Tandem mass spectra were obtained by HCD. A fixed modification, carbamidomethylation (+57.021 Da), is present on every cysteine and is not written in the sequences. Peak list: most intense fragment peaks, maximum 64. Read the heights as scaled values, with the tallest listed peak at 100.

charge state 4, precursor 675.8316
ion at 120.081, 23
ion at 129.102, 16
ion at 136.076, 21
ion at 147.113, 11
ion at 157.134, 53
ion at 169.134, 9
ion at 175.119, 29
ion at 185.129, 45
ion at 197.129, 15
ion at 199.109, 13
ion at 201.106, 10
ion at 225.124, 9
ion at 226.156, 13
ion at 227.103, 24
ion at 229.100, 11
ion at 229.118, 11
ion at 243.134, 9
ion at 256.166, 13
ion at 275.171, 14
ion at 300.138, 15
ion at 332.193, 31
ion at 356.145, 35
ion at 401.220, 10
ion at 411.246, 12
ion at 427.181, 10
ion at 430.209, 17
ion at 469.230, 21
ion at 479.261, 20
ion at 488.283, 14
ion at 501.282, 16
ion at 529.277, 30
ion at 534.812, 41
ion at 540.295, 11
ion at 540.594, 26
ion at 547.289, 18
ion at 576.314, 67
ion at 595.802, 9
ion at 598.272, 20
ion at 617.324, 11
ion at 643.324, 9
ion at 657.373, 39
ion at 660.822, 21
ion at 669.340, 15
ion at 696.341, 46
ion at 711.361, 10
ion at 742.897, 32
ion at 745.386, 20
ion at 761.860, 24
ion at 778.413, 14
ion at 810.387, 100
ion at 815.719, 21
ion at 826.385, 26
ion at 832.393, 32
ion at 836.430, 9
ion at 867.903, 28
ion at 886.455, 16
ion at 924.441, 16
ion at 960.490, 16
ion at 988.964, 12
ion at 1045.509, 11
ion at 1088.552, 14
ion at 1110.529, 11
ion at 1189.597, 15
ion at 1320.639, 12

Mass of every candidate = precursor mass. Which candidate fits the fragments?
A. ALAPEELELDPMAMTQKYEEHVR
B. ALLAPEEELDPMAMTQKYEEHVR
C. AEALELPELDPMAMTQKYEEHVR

A; ALAPEELELDPMAMTQKYEEHVR. The number of matched b and y ions is 20 for A, 18 for B and 17 for C.

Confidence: 99%
Assigned peaks: 136.076 imm Y | 157.134 a2+ | 175.119 y1+ | 185.129 b2+ | 199.109 internal PE-CO | 201.106 internal PM-CO | 225.124 internal EL-H2O | 227.103 internal PE | 229.100 internal PM | 229.118 internal LD | 243.134 internal EL | 256.166 b3+ | 300.138 internal PMA | 356.145 internal PEE | 411.246 y3+ | 427.181 internal APEE | 469.230 internal PEEL | 540.295 y4+ | 540.594 y13+++ | 598.272 internal PEELE | 660.822 y10++ | 696.341 y11++ | 711.361 internal PEELEL | 761.860 y12++ | 810.387 y13++ | 815.719 y20+++ | 832.393 y6+ | 867.903 y14++ | 924.441 y15++ | 960.490 y7+ | 988.964 y16++ | 1045.509 y17++ | 1088.552 y8+ | 1189.597 y9+ | 1320.639 y10+